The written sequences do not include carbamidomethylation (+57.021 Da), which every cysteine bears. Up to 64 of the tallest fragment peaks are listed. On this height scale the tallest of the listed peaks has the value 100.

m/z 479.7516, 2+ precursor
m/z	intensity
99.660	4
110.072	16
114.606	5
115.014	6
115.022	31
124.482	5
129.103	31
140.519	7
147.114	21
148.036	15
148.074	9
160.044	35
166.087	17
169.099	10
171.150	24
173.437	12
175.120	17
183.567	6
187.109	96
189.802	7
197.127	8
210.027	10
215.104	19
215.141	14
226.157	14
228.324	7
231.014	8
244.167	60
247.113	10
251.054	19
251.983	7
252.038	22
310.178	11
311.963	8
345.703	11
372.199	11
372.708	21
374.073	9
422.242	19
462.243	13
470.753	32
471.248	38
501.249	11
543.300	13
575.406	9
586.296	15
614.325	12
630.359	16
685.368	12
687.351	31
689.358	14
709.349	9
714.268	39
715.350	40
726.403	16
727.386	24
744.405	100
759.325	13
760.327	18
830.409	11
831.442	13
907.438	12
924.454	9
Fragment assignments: 147.114: y1 +K, 244.167: y2 +P, 630.359: y5 +TRE, 744.405: y6 +N, 372.708: y6(2+), 422.242: y7(2+) +V, 215.104: b2 +DV, 586.296: b5 +NTR, 715.350: b6 +E, 129.103: y1-H2O, 226.157: y2-H2O, 726.403: y6-H2O, 727.386: y6-NH3, 187.109: a2, 687.351: a6, 470.753: parent-H2O(2+), 372.199: internal-NTR, 501.249: internal-NTRE
Suggested sequence: DVNTREPK
Posterior probability: 99%
Modifications: none
Mass error: +0.7 ppm
Matched intensity: 49%
Source protein: Serine/threonine-protein phosphatase 6 catalytic subunit (PPP6C, O00743)
Location: 276-283
Taxon: Homo sapiens
Residues whose order the peaks leave open: T4-R5

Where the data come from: The sample under study is from Homo sapiens. Recorded for this sample: strain: Huh7.5; material: hepatoma cells; treatment: transfected with eYFP-ATZ; extract: GFP-Trap pull-down of eYFP-ATZ. Peptides were generated by digestion with trypsin. Method used for fragmentation: HCD.